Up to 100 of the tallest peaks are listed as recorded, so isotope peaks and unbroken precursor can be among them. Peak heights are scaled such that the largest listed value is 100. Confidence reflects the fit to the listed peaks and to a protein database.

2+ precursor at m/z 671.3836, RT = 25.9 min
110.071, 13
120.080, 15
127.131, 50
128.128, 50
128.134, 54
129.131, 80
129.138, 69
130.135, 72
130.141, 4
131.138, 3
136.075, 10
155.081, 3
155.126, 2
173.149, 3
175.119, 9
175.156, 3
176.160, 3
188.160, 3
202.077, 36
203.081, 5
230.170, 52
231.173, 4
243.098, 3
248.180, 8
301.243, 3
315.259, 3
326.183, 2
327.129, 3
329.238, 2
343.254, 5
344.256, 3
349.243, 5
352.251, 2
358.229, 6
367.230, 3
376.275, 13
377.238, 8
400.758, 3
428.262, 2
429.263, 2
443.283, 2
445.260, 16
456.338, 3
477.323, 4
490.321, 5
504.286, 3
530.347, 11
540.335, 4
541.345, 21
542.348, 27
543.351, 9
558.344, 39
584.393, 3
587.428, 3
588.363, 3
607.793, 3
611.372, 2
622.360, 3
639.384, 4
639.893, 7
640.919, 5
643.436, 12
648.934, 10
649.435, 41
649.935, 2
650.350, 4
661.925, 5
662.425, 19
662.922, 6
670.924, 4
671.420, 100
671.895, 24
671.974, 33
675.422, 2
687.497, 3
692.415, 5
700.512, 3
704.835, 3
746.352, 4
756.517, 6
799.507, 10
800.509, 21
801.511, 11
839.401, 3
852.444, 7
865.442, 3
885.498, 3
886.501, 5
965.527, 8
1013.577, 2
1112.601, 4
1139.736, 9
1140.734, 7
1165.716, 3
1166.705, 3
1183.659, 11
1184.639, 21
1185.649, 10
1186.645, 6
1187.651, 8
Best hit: (+229.16)-FLC(+57.02)SQTK(+229.16)
Probability correct: 0.90
Modifications: a TMT 6/10/11-plex tag on the N-terminus, carbamidomethylation on C3 and a TMT 6/10/11-plex tag on K7 | Precursor error: -0.1 ppm | Matched intensity: 42% | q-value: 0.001 | Measured neutral mass: 1340.753 Da | Order not shown by the fragments: S4-Q5
Assigned peaks: 120.08 -> imm. F, 127.13 -> reporter ion, 128.13 -> reporter ion, 128.13 -> reporter ion, 129.13 -> reporter ion, 129.14 -> reporter ion, 130.14 -> reporter ion, 130.14 -> reporter ion, 131.14 -> reporter ion, 230.17 -> tag ion, 231.17 -> tag ion isotope, 349.24 -> a1, 376.28 -> y1, 377.24 -> b1, 477.32 -> y2, 490.32 -> b2, 622.36 -> a3, 650.35 -> b3, 692.42 -> y4, 852.44 -> y5, 865.44 -> b5, 965.53 -> y6

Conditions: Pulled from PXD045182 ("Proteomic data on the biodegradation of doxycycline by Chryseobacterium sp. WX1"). Source species: Chryseobacterium sp. P567. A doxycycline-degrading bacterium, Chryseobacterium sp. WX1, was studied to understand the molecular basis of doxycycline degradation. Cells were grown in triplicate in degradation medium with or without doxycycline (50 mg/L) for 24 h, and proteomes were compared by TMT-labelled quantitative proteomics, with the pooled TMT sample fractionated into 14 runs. Sample conditions: strain: WX1; material: cells; time: 24 h; medium: doxycycline degradation medium. The proteins had been digested by trypsin. Note that the data were acquired on Orbitrap Exploris 480 with HCD fragmentation.